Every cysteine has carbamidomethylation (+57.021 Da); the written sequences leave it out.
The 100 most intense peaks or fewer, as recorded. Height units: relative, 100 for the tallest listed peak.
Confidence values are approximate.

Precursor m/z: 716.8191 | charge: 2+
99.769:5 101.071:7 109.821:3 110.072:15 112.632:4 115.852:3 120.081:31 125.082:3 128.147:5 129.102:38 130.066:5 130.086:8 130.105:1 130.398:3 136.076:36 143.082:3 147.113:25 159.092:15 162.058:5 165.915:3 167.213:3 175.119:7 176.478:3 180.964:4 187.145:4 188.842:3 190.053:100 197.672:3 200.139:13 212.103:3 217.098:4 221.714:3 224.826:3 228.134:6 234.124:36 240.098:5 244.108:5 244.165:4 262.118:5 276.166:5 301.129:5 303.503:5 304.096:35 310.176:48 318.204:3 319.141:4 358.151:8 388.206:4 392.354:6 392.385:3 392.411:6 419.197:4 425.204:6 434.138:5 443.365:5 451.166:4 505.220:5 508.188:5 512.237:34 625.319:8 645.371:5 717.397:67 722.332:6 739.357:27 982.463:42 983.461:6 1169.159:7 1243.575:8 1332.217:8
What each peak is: 147.113 [y1] | 310.176 [y2] | 425.204 [y3] | 512.237 [y4] | 625.319 [y5] | 739.357 [y6] | 982.463 [y8] | 1243.575 [y10] | 190.053 [b1] | 304.096 [b2] | 451.166 [b3] | 508.188 [b4] | 129.102 [y1-H2O] | 130.086 [y1-NH3] | 722.332 [y6-NH3] | 240.098 [b2-CH4SO] | 434.138 [b3-NH3] | 162.058 [a1] | 200.139 [internal NI-CO] | 228.134 [internal NI] | 234.124 [internal NF-CO] | 244.108 [internal GW] | 262.118 [internal NF] | 301.129 [internal WN] | 319.141 [internal NFG] | 358.151 [internal GWN] | 505.220 [internal NFGW] | 120.081 [imm(F)] | 136.076 [imm(Y)] | 159.092 [imm(W)] | 130.105 [y1-H2O isotope] | 983.461 [y8 isotope]
Matches:
* [+42.0106]-M[+15.9949]NFGWNISDYK (highly likely, 90%)
Formula: C65H89N15O20S; Cleavages seen: 10 of 10; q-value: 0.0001; Protein match: Putative vacuolar protein sorting 26, vps26 (A0A3Q0KV65); Position in protein: 1-11; Observed mass: 1431.624 Da

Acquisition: Origin (species): Schistosoma mansoni. Protein cleavage by trypsin.